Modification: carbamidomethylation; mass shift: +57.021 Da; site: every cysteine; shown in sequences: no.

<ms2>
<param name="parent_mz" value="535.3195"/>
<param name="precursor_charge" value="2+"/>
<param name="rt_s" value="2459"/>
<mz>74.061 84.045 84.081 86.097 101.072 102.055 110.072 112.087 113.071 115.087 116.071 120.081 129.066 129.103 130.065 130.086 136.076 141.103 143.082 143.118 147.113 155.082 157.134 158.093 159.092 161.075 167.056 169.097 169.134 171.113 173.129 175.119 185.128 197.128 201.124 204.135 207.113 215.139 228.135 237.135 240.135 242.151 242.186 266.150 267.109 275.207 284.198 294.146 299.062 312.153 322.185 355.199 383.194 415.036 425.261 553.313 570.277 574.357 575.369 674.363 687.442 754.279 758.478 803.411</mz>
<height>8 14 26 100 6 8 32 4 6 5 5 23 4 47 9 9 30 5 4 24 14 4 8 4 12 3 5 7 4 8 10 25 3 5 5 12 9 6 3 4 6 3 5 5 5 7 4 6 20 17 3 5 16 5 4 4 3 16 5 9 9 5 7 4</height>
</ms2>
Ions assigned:
- Imm-L/I, 86.10
- y(1)-18, 129.10
- Imm-K-17, 84.08
- b(3), 312.15
- b(4), 383.19
- y(5), 574.36
- y(1), 147.11
- a(1), 84.05
- y(6), 687.44
- y(1)-17, 130.09
- Imm-E, 102.06
- y(2), 275.21
- y(7), 758.48
- b(3)-18, 294.15
- Imm-Q, 101.07
- a(4), 355.20
- internal LGL, 284.20
- internal ALG, 242.15
Putative peptide: [-17.0265]-QSLALGLEKK [99%]
Modified residues: cyclisation to pyroglutamate on the N-terminus
Formula: C48H84N12O15
Monoisotopic mass: 1068.6179 Da
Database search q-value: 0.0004
Measured neutral mass: 1068.624 Da
Residues whose order the peaks leave open: Q1-L3, G6-E8

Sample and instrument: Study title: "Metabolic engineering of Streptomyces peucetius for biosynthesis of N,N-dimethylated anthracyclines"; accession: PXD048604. Organism of origin: Streptomyces peucetius subsp. caesius. The proteins underwent trypsin digestion. Fragmentation was carried out by HCD, with Q Exactive HF as the instrument.